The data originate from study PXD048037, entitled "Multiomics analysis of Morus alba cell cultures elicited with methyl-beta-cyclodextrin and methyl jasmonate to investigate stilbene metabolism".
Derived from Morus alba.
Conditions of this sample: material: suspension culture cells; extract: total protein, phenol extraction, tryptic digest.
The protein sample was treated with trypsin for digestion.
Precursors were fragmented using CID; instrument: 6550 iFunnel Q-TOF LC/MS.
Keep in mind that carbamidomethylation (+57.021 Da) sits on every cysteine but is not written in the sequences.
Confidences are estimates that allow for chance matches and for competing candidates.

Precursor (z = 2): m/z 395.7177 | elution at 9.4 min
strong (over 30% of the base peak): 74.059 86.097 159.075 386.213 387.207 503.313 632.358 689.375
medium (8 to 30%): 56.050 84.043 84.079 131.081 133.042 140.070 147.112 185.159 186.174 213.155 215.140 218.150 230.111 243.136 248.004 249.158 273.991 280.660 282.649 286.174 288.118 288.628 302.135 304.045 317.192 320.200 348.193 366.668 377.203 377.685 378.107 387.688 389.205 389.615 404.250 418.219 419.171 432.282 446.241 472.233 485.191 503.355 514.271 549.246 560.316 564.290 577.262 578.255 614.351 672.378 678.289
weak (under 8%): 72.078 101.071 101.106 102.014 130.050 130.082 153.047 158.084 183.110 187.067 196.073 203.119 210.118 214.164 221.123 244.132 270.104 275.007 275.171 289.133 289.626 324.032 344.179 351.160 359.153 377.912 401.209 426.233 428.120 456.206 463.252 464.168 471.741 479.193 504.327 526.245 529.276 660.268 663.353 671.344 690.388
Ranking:
1. TGEALTAK - 0.99
Modified residues: none; Chemical formula: C33H59N9O13; Calculated mass: 789.4232 Da; Precursor error: -3.0 ppm; Matched intensity: 40%; Cleavages seen: 7 of 7; Measured neutral mass: 789.421 Da
What each peak is:
147.112 → y1
218.150 → y2
432.282 → y4
503.313 → y5
632.358 → y6
689.375 → y7
159.075 → b2
288.118 → b3
359.153 → b4
472.233 → b5
614.351 → y6-H2O
270.104 → b3-H2O
74.059 → a1
131.081 → a2
387.207 → parent-NH3 2+
286.174 → int(ALT)
84.043 → imm. E-H2O
84.079 → imm. K-NH3
86.097 → imm. L/I
101.106 → imm. K